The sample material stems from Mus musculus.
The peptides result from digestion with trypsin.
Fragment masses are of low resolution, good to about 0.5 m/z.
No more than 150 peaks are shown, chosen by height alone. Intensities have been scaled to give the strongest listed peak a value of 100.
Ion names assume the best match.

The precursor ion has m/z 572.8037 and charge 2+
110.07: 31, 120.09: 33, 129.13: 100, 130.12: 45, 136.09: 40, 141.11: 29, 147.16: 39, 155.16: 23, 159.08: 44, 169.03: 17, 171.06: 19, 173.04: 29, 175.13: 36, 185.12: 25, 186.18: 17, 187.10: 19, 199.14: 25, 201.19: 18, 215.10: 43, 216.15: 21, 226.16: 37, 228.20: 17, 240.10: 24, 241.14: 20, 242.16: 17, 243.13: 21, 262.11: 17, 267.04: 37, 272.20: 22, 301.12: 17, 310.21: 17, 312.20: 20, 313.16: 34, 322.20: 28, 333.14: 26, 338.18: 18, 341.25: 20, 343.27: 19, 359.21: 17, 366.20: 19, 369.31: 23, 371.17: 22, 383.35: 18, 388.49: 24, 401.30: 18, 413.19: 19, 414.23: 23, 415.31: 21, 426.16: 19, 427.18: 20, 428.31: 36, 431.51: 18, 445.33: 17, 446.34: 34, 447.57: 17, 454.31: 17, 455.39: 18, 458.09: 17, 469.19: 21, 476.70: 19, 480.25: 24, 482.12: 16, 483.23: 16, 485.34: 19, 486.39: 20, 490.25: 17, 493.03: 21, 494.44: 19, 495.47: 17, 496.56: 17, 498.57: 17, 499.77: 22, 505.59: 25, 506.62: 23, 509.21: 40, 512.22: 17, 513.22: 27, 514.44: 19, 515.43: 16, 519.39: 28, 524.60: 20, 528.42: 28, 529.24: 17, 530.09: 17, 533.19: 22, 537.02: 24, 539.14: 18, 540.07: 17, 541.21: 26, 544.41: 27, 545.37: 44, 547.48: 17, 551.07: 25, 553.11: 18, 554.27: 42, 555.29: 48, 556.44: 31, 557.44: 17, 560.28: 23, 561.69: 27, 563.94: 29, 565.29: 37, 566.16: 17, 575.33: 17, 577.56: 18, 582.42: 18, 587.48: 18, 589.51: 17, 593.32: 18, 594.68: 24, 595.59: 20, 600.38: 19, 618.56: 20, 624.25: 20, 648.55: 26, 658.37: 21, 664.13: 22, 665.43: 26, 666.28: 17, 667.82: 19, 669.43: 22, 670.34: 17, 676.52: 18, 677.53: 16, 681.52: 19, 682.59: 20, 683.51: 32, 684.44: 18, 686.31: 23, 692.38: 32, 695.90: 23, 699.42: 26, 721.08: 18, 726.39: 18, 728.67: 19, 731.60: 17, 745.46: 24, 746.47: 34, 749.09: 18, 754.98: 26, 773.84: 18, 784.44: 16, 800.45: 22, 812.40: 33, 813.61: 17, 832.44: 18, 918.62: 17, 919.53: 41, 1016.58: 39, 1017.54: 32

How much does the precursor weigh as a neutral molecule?
M = (m/z − 1.00728) × 2 = 1143.593 Da.

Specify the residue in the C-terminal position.
K = lysine.

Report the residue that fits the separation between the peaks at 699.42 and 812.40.
Delta = 112.98; match: leucine or isoleucine (L/I) (residue mass 113.08).

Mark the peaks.
m/z 129.13: y1-H2O+
m/z 159.08: immonium W
m/z 919.53: y8+
m/z 1016.58: y9+
m/z 147.16: y1+
m/z 226.16: b2+
m/z 428.31: y3-H2O+
m/z 446.34: y3+
m/z 313.16: b3+
m/z 812.40: b8+
m/z 1017.54: y9+ 13C
m/z 563.94: prec-H2O++
m/z 333.14: y2+
m/z 699.42: b7+
m/z 745.46: y6+
m/z 658.37: y5+
m/z 832.44: y7+

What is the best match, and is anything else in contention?
1. KPSSSPDLWK, 0.99

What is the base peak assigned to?
That peak, m/z 129.13, is y1-H2O+: the last residue (K), charge 1+ after loss of water.

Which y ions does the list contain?
y1, y2, y3, y5, y6, y7, y8 and y9.